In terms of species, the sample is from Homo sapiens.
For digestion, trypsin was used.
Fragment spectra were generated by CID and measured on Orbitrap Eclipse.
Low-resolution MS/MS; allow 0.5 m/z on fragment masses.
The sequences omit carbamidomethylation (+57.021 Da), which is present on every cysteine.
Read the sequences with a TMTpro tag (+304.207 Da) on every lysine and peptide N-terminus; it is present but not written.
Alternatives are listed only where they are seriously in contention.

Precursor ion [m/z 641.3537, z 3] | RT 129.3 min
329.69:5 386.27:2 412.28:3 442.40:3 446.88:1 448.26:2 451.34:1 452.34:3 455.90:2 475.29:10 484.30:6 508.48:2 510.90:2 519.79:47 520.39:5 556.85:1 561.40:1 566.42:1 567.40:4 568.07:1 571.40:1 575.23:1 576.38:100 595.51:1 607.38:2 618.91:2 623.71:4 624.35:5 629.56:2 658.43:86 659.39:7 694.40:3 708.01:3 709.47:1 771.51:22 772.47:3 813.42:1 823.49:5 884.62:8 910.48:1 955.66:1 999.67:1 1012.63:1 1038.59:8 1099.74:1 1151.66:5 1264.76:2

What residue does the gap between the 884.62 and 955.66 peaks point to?
The match is alanine (A): gap 71.04, residue mass 71.04.

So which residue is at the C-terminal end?
Arginine (R)

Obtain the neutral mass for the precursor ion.
The expression (m/z − 1.00728) × 3 evaluates to 1921.039 Da.

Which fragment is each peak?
{"b8^2": 576.38, "y5": 658.43, "b7^2": 519.79, "y6": 771.51, "b6-H2O^2": 475.29, "b7": 1038.59, "y7": 884.62, "y5 M+1": 659.39, "b6^2": 484.30, "b8": 1151.66, "y5^2": 329.69, "b4": 823.49, "b8-H2O^2": 567.40, "b1": 452.34, "b4^2": 412.28, "y6 M+1": 772.47, "b3": 694.40, "b7-H2O^2": 510.90, "b9": 1264.76, "y9": 1012.63, "y8": 955.66}

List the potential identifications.
FNQESGALIPLCLR (very high)

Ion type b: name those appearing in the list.
b1, b3, b4, b6, b7, b8 and b9.